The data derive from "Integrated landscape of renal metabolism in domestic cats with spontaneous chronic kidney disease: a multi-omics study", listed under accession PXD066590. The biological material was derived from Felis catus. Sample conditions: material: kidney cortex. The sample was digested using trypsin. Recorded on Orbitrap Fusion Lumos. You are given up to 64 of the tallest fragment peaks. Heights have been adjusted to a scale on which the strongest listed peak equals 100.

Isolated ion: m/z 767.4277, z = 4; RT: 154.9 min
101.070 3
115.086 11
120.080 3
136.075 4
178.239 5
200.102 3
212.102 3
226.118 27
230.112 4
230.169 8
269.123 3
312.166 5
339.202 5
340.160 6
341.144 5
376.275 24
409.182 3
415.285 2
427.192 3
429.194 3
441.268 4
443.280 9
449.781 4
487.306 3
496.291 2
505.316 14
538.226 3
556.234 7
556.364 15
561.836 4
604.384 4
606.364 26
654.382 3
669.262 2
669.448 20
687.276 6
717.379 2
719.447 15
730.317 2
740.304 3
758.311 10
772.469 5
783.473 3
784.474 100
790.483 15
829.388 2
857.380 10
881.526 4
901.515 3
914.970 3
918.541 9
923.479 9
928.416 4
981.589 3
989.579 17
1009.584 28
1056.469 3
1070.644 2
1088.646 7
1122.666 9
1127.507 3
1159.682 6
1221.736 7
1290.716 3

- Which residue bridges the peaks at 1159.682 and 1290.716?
  Here the gap is 131.034, a match for methionine (M) with its residue mass of 131.040.

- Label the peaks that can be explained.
  784.474 is b5, 1009.584 is b7, 226.118 is internal-PQ, 606.364 is y3, 376.275 is y1, 669.448 is b4, 989.579 is y7, 790.483 is y5, 719.447 is y4, 556.364 is b3, 505.316 is y2, 918.541 is y6, 443.280 is b2, 1122.666 is b8, 923.479 is y17^2+, 230.169 is intact tag, 1221.736 is b9, 1088.646 is y8, 1159.682 is y9, 340.160 is internal-PGGGA, 341.144 is internal-DPQ, 772.469 is y5-H2O, 339.202 is internal-PQL, 881.526 is b6, 441.268 is internal-VLLD, 901.515 is y6-NH3, 101.070 is immonium Q, 269.123 is internal-PGGG, 981.589 is a7, 200.102 is internal-AQ, 487.306 is y2-H2O, 427.192 is internal-PGGGAS, 212.102 is internal-PGG, 1290.716 is y10, 914.970 is y17-NH3^2+, 1070.644 is y8-H2O, 415.285 is a2

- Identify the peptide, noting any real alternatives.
    [TMT6plex]-NVLLDPQLVPGGGASEMAVAQALTEK[TMT6plex] | very high, 99%

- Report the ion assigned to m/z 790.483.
  The peak at m/z 790.483 is the ion y5, which here means the last 5 residues (ALTEK), charge 1+.

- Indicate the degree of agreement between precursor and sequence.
  The expected m/z is 767.4282, making the error -0.6 ppm.

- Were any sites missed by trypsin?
  No missed sites.

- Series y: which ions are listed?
  y1, y2, y3, y4, y5, y6, y7, y8, y9, y10 and y17.